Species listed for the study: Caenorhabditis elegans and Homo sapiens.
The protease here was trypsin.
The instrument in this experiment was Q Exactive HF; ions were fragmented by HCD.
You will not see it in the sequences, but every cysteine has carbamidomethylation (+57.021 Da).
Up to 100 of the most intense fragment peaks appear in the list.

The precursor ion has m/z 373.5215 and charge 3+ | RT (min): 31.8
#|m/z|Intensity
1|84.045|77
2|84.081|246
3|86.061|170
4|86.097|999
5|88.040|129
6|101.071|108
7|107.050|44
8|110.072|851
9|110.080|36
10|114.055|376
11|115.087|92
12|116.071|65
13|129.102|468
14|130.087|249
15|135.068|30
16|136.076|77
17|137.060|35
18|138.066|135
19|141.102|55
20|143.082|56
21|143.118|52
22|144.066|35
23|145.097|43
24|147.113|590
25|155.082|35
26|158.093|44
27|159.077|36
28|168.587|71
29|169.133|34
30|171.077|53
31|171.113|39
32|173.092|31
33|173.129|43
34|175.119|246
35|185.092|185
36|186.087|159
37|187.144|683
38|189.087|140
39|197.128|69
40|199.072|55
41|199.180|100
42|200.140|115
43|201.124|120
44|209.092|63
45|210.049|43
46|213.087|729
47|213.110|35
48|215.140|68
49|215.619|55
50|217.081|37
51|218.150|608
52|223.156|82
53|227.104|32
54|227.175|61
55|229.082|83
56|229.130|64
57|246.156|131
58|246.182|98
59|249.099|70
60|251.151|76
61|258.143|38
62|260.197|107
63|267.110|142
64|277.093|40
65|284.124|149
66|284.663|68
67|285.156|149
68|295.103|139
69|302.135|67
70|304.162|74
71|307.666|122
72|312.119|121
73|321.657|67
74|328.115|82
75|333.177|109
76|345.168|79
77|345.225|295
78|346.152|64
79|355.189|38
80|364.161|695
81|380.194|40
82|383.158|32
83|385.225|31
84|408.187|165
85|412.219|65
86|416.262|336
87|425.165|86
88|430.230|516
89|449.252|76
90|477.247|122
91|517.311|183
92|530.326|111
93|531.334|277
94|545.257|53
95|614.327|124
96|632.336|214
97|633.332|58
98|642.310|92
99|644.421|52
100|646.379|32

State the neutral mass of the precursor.
Mass (neutral) 1117.543 Da, computed as (m/z − 1.00728) × 3.

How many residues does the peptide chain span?
The peptide is 10 residues long.

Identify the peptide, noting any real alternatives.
{"PEHIPDPDAK": "secure"}

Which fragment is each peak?
m/z 147.113: y1
m/z 218.150: y2
m/z 333.177: y3
m/z 430.230: y4
m/z 215.619: y4++
m/z 545.257: y5
m/z 642.310: y6
m/z 321.657: y6++
m/z 227.104: b2
m/z 364.161: b3
m/z 477.247: b4
m/z 345.168: b6++
m/z 129.102: y1-H2O
m/z 130.087: y1-NH3
m/z 200.140: y2-H2O
m/z 201.124: y2-NH3
m/z 412.219: y4-H2O
m/z 209.092: b2-H2O
m/z 346.152: b3-H2O
m/z 449.252: a4
m/z 284.124: int(PDA)
m/z 328.115: int(DPD)
m/z 380.194: int(EHI)
m/z 425.165: int(PDPD)
m/z 84.045: imm. E-H2O
m/z 84.081: imm. K-NH3
m/z 86.097: imm. L/I
m/z 88.040: imm. D
m/z 110.072: imm. H

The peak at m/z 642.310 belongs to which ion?
m/z 642.310 = y6; the last 6 residues (PDPDAK), charge 1+.

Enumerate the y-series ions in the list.
y1, y2, y3, y4, y5 and y6.